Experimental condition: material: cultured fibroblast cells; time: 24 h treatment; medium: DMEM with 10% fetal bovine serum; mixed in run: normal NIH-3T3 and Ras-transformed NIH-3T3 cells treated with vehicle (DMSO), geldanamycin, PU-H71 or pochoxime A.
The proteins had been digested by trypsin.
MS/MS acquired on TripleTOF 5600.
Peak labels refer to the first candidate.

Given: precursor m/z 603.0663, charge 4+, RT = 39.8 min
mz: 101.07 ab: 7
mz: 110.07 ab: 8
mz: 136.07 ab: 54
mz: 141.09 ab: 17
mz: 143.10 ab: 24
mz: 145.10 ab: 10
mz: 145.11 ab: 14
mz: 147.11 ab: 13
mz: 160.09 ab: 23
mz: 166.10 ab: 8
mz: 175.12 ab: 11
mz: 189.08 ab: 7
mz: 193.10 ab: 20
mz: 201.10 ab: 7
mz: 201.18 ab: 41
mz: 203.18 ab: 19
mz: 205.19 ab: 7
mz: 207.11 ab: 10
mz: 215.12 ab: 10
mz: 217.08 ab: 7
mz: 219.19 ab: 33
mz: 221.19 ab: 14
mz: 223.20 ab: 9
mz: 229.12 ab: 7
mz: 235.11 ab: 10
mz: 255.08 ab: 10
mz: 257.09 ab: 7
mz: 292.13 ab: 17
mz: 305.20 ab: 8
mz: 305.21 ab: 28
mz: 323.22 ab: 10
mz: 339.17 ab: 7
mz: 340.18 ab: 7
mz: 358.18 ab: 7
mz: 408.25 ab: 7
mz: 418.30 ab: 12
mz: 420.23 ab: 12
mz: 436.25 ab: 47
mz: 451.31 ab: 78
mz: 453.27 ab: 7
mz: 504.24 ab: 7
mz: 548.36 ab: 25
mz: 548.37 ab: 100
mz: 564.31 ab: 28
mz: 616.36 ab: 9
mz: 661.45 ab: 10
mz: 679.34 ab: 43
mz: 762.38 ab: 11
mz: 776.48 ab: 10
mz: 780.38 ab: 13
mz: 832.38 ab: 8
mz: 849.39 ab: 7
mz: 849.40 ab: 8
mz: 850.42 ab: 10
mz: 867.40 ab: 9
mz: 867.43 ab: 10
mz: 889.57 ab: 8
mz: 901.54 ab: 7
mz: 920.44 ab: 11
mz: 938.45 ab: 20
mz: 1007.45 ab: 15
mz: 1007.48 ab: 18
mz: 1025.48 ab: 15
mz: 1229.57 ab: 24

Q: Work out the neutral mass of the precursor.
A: 2408.236 Da. Working: subtract the proton mass 1.00728 from the m/z, then multiply by 4.

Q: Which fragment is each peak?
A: 548.37: y(2), 661.45: y(3), 776.48: y(4), 889.57: y(5), 436.25: b(1), 564.31: b(2), 679.34: b(3), 780.38: b(4), 938.45: b(6), 1025.48: b(7), 1229.57: b(9), 762.38: b(4)-H2O, 849.40: b(5)-H2O, 920.44: b(6)-H2O, 1007.48: b(7)-H2O, 408.25: a(1), 217.08: int DT, 229.12: int LD, 235.11: int SF, 292.13: int YQ, 101.07: Imm-Q, 136.07: Imm-Y, 305.21: cleaved tag

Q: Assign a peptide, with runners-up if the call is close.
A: [+304.2054]-MQDTSASFGYQLDLPK[+304.2054]
Confidence in the match: 0.99

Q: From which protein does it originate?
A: Mitochondrial import receptor subunit TOM40 homolog (Tomm40, Q9QYA2), residues 294 to 309.

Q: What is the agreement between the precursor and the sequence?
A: m/z (calc) = 603.0700; error = -6.1 ppm.

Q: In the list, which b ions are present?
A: b1, b2, b3, b4, b6, b7 and b9.